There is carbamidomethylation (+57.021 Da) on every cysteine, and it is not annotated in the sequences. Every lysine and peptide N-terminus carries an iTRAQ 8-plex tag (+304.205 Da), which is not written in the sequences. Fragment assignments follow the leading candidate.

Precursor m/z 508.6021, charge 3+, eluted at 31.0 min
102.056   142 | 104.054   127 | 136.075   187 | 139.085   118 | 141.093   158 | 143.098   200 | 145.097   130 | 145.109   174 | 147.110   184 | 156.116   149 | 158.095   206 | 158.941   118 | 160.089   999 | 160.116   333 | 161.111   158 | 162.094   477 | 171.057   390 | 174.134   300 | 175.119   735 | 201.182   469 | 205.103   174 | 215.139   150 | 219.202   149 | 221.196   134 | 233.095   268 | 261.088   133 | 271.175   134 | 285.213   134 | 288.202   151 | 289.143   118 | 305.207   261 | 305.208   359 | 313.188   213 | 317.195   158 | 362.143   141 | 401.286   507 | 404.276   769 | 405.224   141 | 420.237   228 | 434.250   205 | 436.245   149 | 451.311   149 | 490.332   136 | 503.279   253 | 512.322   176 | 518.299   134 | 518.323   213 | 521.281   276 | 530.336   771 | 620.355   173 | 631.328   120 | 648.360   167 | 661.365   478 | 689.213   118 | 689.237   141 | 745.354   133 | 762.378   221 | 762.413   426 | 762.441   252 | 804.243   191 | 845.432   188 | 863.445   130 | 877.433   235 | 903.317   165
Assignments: 175.119 (y1), 288.202 (y2), 401.286 (y3), 530.336 (y4), 661.365 (y5), 762.413 (y6), 877.433 (y7), 404.276 (b1), 518.323 (b2), 863.445 (b5), 158.095 (y1-NH3), 271.175 (y2-NH3), 512.322 (y4-H2O), 745.354 (b4-NH3), 845.432 (b5-H2O), 490.332 (a2), 102.056 (immonium E), 104.054 (immonium M)
Putative peptide: VNEDTMELIR, high
Elemental formula: C57[13C]7H110N17[15N]O22S
Monoisotopic mass: 1522.7968 Da
Error: -8.1 ppm
Bond coverage: 9 of 9
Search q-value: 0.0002
Observed mass: 1522.784 Da

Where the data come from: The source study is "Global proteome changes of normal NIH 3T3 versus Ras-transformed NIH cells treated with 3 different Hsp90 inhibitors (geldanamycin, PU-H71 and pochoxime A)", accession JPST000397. The sample was sourced from Mus musculus. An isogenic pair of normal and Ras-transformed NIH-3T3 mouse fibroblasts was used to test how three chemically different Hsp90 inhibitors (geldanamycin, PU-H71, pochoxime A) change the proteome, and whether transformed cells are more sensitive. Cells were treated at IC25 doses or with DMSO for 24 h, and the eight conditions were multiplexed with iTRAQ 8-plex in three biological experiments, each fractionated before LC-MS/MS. Conditions of this sample: material: cultured fibroblast cells; time: 24 h treatment; medium: DMEM with 10% fetal bovine serum; mixed in run: normal NIH-3T3 and Ras-transformed NIH-3T3 cells treated with vehicle (DMSO), geldanamycin, PU-H71 or pochoxime A. Digestion protease: trypsin. The spectra were recorded on TripleTOF 5600.